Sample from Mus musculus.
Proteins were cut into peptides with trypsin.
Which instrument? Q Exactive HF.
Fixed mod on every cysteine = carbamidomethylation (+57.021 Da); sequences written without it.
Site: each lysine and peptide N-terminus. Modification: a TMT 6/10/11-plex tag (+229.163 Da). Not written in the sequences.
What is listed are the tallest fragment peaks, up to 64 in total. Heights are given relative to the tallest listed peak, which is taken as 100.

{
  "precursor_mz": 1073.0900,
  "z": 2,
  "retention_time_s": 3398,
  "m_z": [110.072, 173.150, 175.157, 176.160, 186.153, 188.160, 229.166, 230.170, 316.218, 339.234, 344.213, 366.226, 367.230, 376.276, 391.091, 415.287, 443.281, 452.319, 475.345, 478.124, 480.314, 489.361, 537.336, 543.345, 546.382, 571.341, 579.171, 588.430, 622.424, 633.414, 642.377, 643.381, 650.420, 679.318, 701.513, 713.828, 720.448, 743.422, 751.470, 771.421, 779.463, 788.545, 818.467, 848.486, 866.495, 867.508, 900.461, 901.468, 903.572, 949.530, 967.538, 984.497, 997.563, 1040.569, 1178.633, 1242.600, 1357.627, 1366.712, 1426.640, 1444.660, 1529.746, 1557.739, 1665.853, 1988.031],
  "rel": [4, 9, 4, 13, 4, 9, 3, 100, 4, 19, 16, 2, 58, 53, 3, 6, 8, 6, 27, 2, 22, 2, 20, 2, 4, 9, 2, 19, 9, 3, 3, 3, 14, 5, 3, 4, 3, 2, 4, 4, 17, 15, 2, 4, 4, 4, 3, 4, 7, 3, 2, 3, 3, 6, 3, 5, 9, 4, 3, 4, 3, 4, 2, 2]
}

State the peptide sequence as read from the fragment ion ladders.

At charge 2+, a precursor m/z of 1073.0900 gives a neutral mass of 2144.165 Da.

The y ladder begins at 19.018 (water plus a proton) and is read from the C-terminus:
y1 376.276: +357.258 = K(+229.16)
y2 475.345: +99.069 = V
y3 588.430: +113.085 = L/I
y4 701.513: +113.083 = L/I
y5 788.545: +87.032 = S
y6 903.572: +115.027 = D
y8 1178.633: +275.061 = a gap consistent with C(+57.02) + D
y10 1366.712: +188.079 = a gap consistent with G + M, or S + T
y(n) 1665.853: +299.141 = a gap that this step does not resolve
From: last y ion; to: whole peptide (MH+); difference: 479.32 = a gap consistent with H + L/I, after taking off the terminal +229.16

b series, N-terminal residue first, counted from a proton (1.007):
b1 367.230: +366.223 = H with the terminal +229.16
b2 480.314: +113.084 = L/I
b3 537.336: +57.022 = G
b4 650.420: +113.084 = L/I
b5 779.463: +129.043 = E
b6 866.495: +87.032 = S
b7 967.538: +101.043 = T
b9 1242.600: +275.062 = a gap consistent with C(+57.02) + D
b10 1357.627: +115.027 = D
b11 1444.660: +87.033 = S
b12 1557.739: +113.079 = L/I
MH+ - H2O - last b ion: 569.42 = a gap that this step does not resolve

These singly charged ions give only part of the sequence: HLGLEST[275.062 Da]DSLLVK. Any L could be I.

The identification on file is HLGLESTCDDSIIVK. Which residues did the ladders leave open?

C[+57.0215]D accounts for the 275.062 gap (calc. 275.058).
The whole peptide comes to 2144.155 Da, against 2144.165 measured.

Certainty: 0.99
Ion assignments:
376.276: y1
475.345: y2
588.430: y3
701.513: y4
788.545: y5
903.572: y6
1178.633: y8
1366.712: y10
1665.853: y13
367.230: b1
480.314: b2
537.336: b3
650.420: b4
779.463: b5
866.495: b6
967.538: b7
1242.600: b9
1357.627: b10
679.318: b10++
1444.660: b11
1557.739: b12
848.486: b6-H2O
949.530: b7-H2O
1426.640: b11-H2O
713.828: b11-H2O++
339.234: a1
452.319: a2
622.424: a4
751.470: a5
1529.746: a12
391.091: internal CDD
478.124: internal CDDS
110.072: immonium H
230.170: whole tag
Apparently also in the isolation window: NVQAEEM[+15.9949]VEFSSGLK (2+), giving b2 443.281, y2 489.361, y3 546.382, b3 571.341, y4 633.414, b4 642.377, y5 720.448, b5 771.421, b6 900.461